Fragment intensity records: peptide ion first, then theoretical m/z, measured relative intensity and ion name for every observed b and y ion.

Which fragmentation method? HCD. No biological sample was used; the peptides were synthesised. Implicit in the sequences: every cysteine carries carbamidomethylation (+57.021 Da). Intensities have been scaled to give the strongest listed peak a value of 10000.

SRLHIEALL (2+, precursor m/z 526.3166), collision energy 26
<pre>
404.227 = 10000 "b7^2"
460.769 = 3601 "b8^2"
807.447 = 2300 "b7"
368.709 = 1801 "b6^2"
245.186 = 800 "y2"
494.283 = 800 "b4"
736.410 = 800 "b6"
607.367 = 700 "b5"
920.531 = 700 "b8"
132.102 = 400 "y1"
304.187 = 200 "b5^2"
316.223 = 100 "y3"
</pre>

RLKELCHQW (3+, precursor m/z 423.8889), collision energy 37
<pre>
469.255 = 10000 "b7^2"
270.192 = 8398 "b2"
398.287 = 7998 "b3"
527.330 = 6001 "b4"
205.097 = 5498 "y1"
264.169 = 3401 "b4^2"
640.414 = 1801 "b5"
800.445 = 1801 "b6"
630.245 = 1500 "y4"
937.504 = 900 "b7"
</pre>

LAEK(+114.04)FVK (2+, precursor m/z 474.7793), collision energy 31
<pre>
835.467 = 10000 "y6"
764.430 = 7202 "y5"
147.113 = 4199 "y1"
185.128 = 3401 "b2"
635.388 = 2800 "y4"
246.181 = 1700 "y2"
393.250 = 1500 "y3"
418.237 = 900 "y6^2"
802.446 = 800 "b6"
703.377 = 400 "b5"
</pre>

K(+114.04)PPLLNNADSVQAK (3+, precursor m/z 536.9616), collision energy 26
<pre>
647.336 = 10000 "y6"
550.335 = 4600 "b4"
663.419 = 4399 "b5"
532.309 = 3401 "y5"
718.373 = 3401 "y7"
777.462 = 2500 "b6"
832.416 = 2200 "y8"
446.256 = 2000 "b7^2"
481.775 = 1200 "b8^2"
445.277 = 1000 "y4"
346.208 = 900 "y3"
946.459 = 900 "y9"
218.150 = 800 "y2"
340.198 = 700 "b2"
389.235 = 600 "b6^2"
891.505 = 600 "b7"
147.113 = 400 "y1"
416.712 = 400 "y8^2"
437.251 = 400 "b3"
332.213 = 200 "b5^2"
635.344 = 200 "y12^2"
275.671 = 100 "b4^2"
359.690 = 100 "y7^2"
539.288 = 100 "b9^2"
632.338 = 100 "b11^2"
</pre>

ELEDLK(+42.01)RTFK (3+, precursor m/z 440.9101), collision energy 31
<pre>
539.798 = 10000 "y8^2"
475.277 = 9800 "y7^2"
417.763 = 7598 "y6^2"
147.113 = 3101 "y1"
361.221 = 3000 "y5^2"
721.436 = 2200 "y5"
551.330 = 1899 "y4"
276.169 = 1400 "y4^2"
294.181 = 1400 "y2"
596.340 = 800 "y9^2"
834.520 = 800 "y6"
395.229 = 700 "y3"
243.134 = 500 "b2"
949.547 = 500 "y7"
</pre>

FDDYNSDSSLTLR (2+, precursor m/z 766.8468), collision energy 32
<pre>
992.501 = 10000 "y9"
378.130 = 9302 "b3"
878.458 = 8701 "y8"
676.399 = 7700 "y6"
791.426 = 5000 "y7"
263.103 = 3899 "b2"
1155.564 = 3301 "y10"
1270.591 = 2900 "y11"
175.119 = 2400 "y1"
389.251 = 2200 "y3"
589.367 = 2100 "y5"
1385.618 = 1500 "y12"
288.203 = 1200 "y2"
502.335 = 1100 "y4"
541.193 = 300 "b4"
655.236 = 200 "b5"
</pre>

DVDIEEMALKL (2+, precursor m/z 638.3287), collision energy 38
<pre>
215.103 = 10000 "b2"
330.130 = 9565 "b3"
260.197 = 8696 "y2"
373.281 = 2174 "y3"
132.102 = 1740 "y1"
444.318 = 1740 "y4"
833.444 = 1740 "y7"
575.359 = 1305 "y5"
1061.555 = 1305 "y9"
443.214 = 870 "b4"
701.299 = 870 "b6"
704.401 = 870 "y6"
946.528 = 870 "y8"
</pre>

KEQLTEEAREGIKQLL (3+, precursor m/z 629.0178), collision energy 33
<pre>
756.904 = 10000 "b13^2"
692.857 = 8888 "b12^2"
245.186 = 7220 "y2"
132.102 = 4444 "y1"
820.934 = 4166 "b14^2"
636.315 = 3610 "b11^2"
258.145 = 2776 "b2"
693.883 = 2776 "y12^2"
499.287 = 1944 "b4"
386.203 = 1666 "b3"
514.317 = 1388 "y9^2"
814.454 = 1388 "y14^2"
858.420 = 1388 "b7"
373.245 = 1111 "y3"
501.340 = 1111 "y4"
750.425 = 1111 "y13^2"
878.976 = 1111 "y15^2"
1384.707 = 833 "b12"
607.804 = 556 "b10^2"
643.359 = 556 "y11^2"
729.378 = 556 "b6"
1156.668 = 556 "y10"
1285.711 = 556 "y11"
1386.759 = 556 "y12"
578.838 = 278 "y10^2"
600.335 = 278 "b5"
1027.626 = 278 "y9"
</pre>

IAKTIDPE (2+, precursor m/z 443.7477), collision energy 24
<pre>
245.113 = 10000 "y2"
642.382 = 8501 "b6"
773.404 = 6699 "y7"
702.367 = 6299 "y6"
185.128 = 2400 "b2"
360.140 = 1801 "y3"
527.355 = 1200 "b5"
370.221 = 1000 "b7^2"
321.695 = 500 "b6^2"
414.271 = 500 "b4"
148.060 = 400 "y1"
313.223 = 300 "b3"
739.435 = 300 "b7"
574.272 = 200 "y5"
</pre>

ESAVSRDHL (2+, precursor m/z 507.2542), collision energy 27
<pre>
441.707 = 10000 "b8^2"
627.321 = 9502 "y5"
442.733 = 6001 "y8^2"
797.426 = 5000 "y7"
726.389 = 4500 "y6"
399.217 = 3999 "y7^2"
288.119 = 3000 "b3"
217.082 = 2000 "b2"
745.348 = 2000 "b7"
269.161 = 1500 "y2"
540.289 = 1500 "y4"
882.406 = 1500 "b8"
884.458 = 1500 "y8"
363.698 = 1000 "y6^2"
132.102 = 500 "y1"
387.187 = 500 "b4"
</pre>

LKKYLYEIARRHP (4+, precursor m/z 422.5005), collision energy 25
<pre>
525.304 = 10000 "y12^3"
521.283 = 8398 "y8^2"
439.751 = 5601 "y7^2"
482.605 = 3101 "y11^3"
659.357 = 2300 "y10^2"
375.230 = 1600 "y6^2"
577.825 = 1600 "y9^2"
723.404 = 1300 "y11^2"
323.718 = 1100 "b5^2"
533.345 = 1100 "b4"
524.644 = 1000 "b12^3"
116.071 = 900 "y1"
347.858 = 900 "y8^3"
405.250 = 700 "b6^2"
526.313 = 600 "b8^2"
242.186 = 500 "b2"
478.958 = 400 "b11^3"
267.176 = 300 "b4^2"
385.552 = 300 "y9^3"
646.429 = 300 "b5"
253.130 = 200 "y2"
318.688 = 200 "y5^2"
370.281 = 200 "b3"
469.771 = 200 "b7^2"
717.933 = 200 "b11^2"
</pre>

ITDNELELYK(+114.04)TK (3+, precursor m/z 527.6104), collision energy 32
<pre>
653.362 = 10000 "y4"
490.298 = 6602 "y3"
766.446 = 6499 "y5"
573.251 = 6001 "b5"
895.488 = 4700 "y6"
248.160 = 2400 "y2"
215.139 = 1600 "b2"
1008.572 = 1400 "y7"
815.378 = 1200 "b7"
444.209 = 1000 "b4"
686.336 = 900 "b6"
327.184 = 700 "y4^2"
147.113 = 500 "y1"
383.727 = 400 "y5^2"
1137.615 = 400 "y8"
734.370 = 300 "y11^2"
330.166 = 200 "b3"
928.462 = 200 "b8"
1251.658 = 200 "y9"
</pre>

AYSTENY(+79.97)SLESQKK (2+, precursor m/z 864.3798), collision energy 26
<pre>
747.330 = 10000 "y12^2"
703.814 = 3899 "y11^2"
1176.530 = 2500 "y9"
490.298 = 2400 "y4"
819.457 = 1899 "y7"
828.861 = 1700 "y13^2"
235.108 = 1400 "b2"
619.341 = 1100 "y5"
1062.487 = 1100 "y8"
1305.572 = 1000 "y10"
1493.652 = 1000 "y12"
1406.620 = 800 "y11"
275.208 = 700 "y2"
322.140 = 700 "b3"
909.303 = 700 "b7"
147.113 = 600 "y1"
1238.461 = 600 "b10"
588.768 = 500 "y9^2"
732.425 = 500 "y6"
403.266 = 400 "y3"
653.290 = 400 "y10^2"
552.230 = 200 "b5"
1109.419 = 200 "b9"
1325.493 = 200 "b11"
666.273 = 100 "b6"
791.327 = 100 "b13^2"
</pre>